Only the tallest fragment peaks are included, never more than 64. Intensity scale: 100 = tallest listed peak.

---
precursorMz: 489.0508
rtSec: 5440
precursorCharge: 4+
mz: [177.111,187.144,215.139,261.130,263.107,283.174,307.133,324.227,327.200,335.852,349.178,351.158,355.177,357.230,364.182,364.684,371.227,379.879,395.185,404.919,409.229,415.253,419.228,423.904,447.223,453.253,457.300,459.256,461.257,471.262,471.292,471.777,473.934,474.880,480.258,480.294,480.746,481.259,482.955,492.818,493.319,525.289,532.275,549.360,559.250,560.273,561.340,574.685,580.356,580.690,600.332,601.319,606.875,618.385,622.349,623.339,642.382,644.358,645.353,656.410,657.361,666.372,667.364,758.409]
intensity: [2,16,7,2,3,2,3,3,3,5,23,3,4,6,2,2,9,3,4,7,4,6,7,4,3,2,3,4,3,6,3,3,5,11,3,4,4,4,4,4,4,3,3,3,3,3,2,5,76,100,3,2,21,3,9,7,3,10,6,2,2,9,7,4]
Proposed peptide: TIGKEIVDLALDRIRKL 90%
Modifications: none
Monoisotopic mass: 1952.1782 Da
Precursor error: -2.1 ppm
Share of listed intensity explained: 51%
Observed mass: 1952.174 Da
Identified fragments: 187.144 a2, 215.139 b2, 371.227 b7^2+, 404.919 y10^3+, 457.300 y7^2+, 492.818 y8^2+, 549.360 y9^2+, 580.356 y15^3+, 580.690 y15^3+ 13C, 606.875 y10^2+, 642.382 b6, 656.410 y11^2+

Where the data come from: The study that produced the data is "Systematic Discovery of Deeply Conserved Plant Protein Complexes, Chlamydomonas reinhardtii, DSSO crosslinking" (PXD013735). The sample analysed here came from Chlamydomonas reinhardtii. Proteolysis was carried out with chymotrypsin. Run on Orbitrap Fusion Lumos, fragmented with CID.